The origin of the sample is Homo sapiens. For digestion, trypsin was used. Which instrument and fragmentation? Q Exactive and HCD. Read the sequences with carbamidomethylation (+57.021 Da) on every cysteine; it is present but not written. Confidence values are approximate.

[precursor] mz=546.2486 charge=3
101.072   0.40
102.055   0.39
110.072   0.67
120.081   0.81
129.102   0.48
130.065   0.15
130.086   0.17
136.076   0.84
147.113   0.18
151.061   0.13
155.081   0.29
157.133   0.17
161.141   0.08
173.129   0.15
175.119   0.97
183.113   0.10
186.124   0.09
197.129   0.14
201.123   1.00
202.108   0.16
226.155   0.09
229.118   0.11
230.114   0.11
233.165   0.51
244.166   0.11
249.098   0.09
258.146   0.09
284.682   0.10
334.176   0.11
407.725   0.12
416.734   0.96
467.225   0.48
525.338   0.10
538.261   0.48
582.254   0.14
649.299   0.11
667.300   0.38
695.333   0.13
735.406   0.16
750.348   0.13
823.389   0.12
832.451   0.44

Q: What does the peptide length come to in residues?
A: 13 residues in total.

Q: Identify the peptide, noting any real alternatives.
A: DLEHSLQM(ox)EAYER
Match confidence: confident, 99%
Close rivals: n/a

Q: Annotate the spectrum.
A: 175.119 y1 +R, 467.225 y3 +YE, 538.261 y4 +A, 667.300 y5 +E, 229.118 b2 +DL, 582.254 b5 +EHS, 695.333 b6 +L, 823.389 b7 +Q, 649.299 y5-18, 201.123 a2, 101.072 imm. Q, 102.055 imm. E, 110.072 imm. H, 136.076 imm. Y